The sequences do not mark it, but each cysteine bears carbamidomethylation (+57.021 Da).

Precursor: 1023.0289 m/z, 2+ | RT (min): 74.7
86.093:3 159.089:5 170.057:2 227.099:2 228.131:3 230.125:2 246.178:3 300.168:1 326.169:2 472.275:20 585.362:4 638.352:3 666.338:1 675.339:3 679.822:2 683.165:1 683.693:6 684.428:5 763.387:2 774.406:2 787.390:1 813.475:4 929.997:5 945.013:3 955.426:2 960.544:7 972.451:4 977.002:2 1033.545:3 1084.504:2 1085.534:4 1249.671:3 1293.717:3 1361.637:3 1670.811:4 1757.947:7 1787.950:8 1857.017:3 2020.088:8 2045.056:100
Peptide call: WADNLDKEIFEVIPEVK [99%]
Formula: C95H145N21O29; Calculated monoisotopic mass: 2044.0517 Da; Explained intensity: 73%; Bond coverage: 10 of 16; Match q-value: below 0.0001; Source protein: 50S ribosomal protein L3 (CPM_1570, A0A1N5W1G5); Position in protein: 102-118; Organism: Cuniculiplasma divulgatum; Order not fixed by the main ion series: D3-E8, V16-K17
Identified fragments:
mz,ion
159.089,W immonium
230.125,a2+
246.178,y2+
472.275,y4+
585.362,y5+
684.428,y6+
787.390,b13++
813.475,y7+
929.997,y16++
955.426,b8-NH3+
960.544,y8+
972.451,b8+
1085.534,b9+
1361.637,b11+
1670.811,b14+
1787.950,y15+
2045.056,prec+

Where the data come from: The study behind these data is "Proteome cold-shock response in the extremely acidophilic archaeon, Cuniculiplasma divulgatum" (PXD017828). Species of origin: Cuniculiplasma divulgatum. Sample details: strain: S5 (JCM 30642T); material: cells; medium: modified DSMZ medium 88. The protein sample was treated with trypsin for digestion.